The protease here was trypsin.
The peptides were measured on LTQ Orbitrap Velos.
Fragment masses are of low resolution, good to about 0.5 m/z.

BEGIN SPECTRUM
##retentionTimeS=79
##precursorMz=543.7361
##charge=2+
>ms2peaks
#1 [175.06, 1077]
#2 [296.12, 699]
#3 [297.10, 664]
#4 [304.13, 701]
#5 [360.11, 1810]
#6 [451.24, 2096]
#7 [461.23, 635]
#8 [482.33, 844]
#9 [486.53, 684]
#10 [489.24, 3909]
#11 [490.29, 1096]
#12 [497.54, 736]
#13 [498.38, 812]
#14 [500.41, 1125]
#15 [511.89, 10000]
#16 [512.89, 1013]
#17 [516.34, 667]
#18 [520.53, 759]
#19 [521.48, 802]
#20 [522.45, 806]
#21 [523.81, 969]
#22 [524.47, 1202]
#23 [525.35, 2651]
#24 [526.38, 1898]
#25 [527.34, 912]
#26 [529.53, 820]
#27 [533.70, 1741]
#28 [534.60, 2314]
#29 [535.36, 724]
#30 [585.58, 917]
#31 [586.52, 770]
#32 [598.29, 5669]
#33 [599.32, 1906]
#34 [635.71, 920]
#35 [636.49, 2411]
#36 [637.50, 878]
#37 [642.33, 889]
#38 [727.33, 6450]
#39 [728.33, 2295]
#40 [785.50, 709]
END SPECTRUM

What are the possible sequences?
1) (+42.01)-MWEFFER (0.99)

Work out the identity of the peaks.
175.06 [y1]; 304.13 [y2]; 451.24 [y3]; 598.29 [y4]; 727.33 [y5]; 360.11 [b2]; 489.24 [b3]; 461.23 [a3]; 534.60 [precursor-H2O^2]; 490.29 [b3 M+1]; 599.32 [y4 M+1]; 728.33 [y5 M+1]

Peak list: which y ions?
y1, y2, y3, y4 and y5.

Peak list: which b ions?
b2 and b3.